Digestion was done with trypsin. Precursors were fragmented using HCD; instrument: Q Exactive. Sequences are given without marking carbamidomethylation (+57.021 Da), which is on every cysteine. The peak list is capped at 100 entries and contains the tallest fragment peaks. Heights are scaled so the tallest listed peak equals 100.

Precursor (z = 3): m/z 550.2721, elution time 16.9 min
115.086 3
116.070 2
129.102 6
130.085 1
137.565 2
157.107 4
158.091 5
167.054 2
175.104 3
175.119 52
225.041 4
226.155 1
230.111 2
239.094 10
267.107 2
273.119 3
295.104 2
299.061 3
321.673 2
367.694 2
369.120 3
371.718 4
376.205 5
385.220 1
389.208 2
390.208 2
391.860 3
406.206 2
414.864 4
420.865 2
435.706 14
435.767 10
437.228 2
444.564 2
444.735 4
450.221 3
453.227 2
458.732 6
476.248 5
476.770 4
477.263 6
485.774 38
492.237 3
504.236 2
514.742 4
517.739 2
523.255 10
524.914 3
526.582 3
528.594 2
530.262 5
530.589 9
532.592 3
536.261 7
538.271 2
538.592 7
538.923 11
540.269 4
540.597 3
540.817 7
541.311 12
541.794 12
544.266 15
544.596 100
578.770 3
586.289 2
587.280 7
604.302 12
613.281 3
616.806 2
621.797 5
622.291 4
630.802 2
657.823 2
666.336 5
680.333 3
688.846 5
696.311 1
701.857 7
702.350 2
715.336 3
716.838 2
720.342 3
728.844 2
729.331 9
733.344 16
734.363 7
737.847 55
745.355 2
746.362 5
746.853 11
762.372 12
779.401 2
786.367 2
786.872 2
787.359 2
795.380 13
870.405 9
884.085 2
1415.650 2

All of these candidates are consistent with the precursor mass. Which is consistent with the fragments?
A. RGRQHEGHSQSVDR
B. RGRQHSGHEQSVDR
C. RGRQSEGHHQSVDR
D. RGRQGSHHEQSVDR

Option D. Count the b and y ions that match: 10 for A, 16 for B, 10 for C and 18 for D.

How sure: 99%
Annotation: [(157.11, "y1-H2O+"), (158.09, "y1-NH3+"), (175.12, "y1+"), (230.11, "y4-NH3++"), (267.11, "int(HE)"), (273.12, "y2-NH3+"), (321.67, "b6++"), (389.21, "y3+"), (390.21, "b7++"), (435.71, "y7++"), (450.22, "b8-NH3++"), (458.73, "b8++"), (476.25, "y4+"), (504.24, "y8++"), (514.74, "b9-NH3++"), (523.26, "b9++"), (544.27, "prec-H2O+++"), (544.60, "prec-NH3+++"), (578.77, "b10-NH3++"), (586.29, "y5-H2O+"), (587.28, "b10++"), (604.30, "y5+"), (621.80, "b11-H2O++"), (622.29, "b11-NH3++"), (630.80, "b11++"), (680.33, "b12++"), (715.34, "y6-H2O+"), (728.84, "b13-H2O++"), (729.33, "b13-NH3++"), (733.34, "y6+"), (737.85, "b13++"), (746.85, "y13++"), (762.37, "b7-NH3+"), (779.40, "b7+"), (870.41, "y7+")]